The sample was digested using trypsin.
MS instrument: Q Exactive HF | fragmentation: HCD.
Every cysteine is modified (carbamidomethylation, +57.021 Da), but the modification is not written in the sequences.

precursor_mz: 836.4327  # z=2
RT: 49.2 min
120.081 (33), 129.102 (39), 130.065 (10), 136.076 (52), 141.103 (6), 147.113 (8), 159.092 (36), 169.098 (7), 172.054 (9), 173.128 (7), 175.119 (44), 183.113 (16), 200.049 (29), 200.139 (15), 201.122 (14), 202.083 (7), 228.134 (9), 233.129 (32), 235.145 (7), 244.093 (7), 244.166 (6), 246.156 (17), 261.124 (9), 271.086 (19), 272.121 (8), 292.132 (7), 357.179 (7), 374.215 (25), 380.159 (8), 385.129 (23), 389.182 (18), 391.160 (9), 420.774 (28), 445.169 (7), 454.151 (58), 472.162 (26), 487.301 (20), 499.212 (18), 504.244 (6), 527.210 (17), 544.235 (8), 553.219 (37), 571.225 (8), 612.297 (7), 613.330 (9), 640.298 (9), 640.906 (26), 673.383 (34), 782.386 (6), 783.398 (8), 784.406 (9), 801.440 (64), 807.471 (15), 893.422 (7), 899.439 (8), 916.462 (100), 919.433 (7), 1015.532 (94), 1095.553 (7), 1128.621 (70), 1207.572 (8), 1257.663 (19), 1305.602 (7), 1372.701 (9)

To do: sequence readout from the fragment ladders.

Precursor m/z 836.4327 at 2+ works out to 1670.851 Da neutral mass.

Series: y; read from: C-terminus; start: water plus a proton (19.018):
y1 175.119: +156.101 = R
y2 246.156: +71.037 = A
y3 374.215: +128.059 = Q
y4 487.301: +113.086 = L/I
y5 673.383: +186.082 = W
y6 801.440: +128.057 = Q
y7 916.462: +115.022 = D
y8 1015.532: +99.070 = V
y9 1128.621: +113.089 = L/I
y10 1257.663: +129.042 = E
Remainder from the last y ion to MH+: 414.20 = residues left unassigned

Sequence with mass gaps: [gap 414.20]ELVDQWLQAR. Each L may be isoleucine.

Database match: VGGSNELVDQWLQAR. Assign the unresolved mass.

The gap of 414.20 is VGGSN, calculated 414.186.
The whole peptide comes to 1670.838 Da, against 1670.851 measured.

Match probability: 0.90
Peak identities: a2 129.102, Imm-W 159.092, y1 175.119, internal SN 202.083, internal NE 244.093, y2 246.156, internal NEL 357.179, y3 374.215, y4 487.301, b6-NH3 527.210, b6 544.235, b7-NH3 640.298, y5 673.383, y6-NH3 784.406, y6 801.440, y7-NH3 899.439, y7 916.462, y8 1015.532, y9 1128.621, y10 1257.663